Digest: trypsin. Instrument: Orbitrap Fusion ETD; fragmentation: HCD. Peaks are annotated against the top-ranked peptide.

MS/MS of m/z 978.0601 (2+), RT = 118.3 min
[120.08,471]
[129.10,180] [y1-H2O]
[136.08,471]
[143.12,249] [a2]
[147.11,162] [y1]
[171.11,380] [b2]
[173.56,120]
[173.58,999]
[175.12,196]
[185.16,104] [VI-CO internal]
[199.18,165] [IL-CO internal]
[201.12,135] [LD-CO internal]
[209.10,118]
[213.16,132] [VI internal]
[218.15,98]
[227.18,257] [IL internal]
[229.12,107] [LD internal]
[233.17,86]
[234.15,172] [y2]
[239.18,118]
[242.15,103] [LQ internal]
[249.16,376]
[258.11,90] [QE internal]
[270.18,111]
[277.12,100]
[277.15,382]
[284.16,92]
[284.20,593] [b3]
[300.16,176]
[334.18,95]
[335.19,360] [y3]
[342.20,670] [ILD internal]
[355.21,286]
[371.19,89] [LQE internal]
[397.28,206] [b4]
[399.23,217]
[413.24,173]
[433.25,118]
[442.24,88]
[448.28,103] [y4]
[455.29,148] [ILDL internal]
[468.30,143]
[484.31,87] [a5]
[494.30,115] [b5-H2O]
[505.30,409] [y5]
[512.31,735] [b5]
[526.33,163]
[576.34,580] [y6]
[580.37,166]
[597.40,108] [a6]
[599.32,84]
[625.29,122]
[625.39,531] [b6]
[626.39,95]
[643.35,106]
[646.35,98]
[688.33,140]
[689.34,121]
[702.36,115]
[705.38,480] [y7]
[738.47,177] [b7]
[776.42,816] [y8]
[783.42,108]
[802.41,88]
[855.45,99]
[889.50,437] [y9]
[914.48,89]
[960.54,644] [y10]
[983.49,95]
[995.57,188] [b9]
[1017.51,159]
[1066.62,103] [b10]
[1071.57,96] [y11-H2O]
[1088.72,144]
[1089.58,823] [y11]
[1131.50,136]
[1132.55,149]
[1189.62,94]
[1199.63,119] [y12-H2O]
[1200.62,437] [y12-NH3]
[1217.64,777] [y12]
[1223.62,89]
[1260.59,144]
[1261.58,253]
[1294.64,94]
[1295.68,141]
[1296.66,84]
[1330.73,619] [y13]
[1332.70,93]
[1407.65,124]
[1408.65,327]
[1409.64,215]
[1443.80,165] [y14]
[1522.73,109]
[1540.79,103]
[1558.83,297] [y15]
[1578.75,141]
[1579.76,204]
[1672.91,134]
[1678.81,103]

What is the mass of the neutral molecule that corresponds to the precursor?
Multiplying (m/z − 1.00728) by 2 gives a neutral mass of 1954.106 Da.

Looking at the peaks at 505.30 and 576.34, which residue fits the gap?
Here the gap is 71.04, a match for alanine (A) with its residue mass of 71.04.

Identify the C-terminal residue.
It is lysine (K).

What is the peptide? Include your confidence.
AVILDLLQEALAEAGLTSK (prob. 0.99)

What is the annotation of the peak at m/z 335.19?
The peak at m/z 335.19 comes from y3, that is, the last 3 residues (TSK), charge 1+.

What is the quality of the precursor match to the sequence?
The error is +3.6 ppm, given a calculated m/z of 978.0566.

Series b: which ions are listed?
b2, b3, b4, b5, b6, b7, b9 and b10.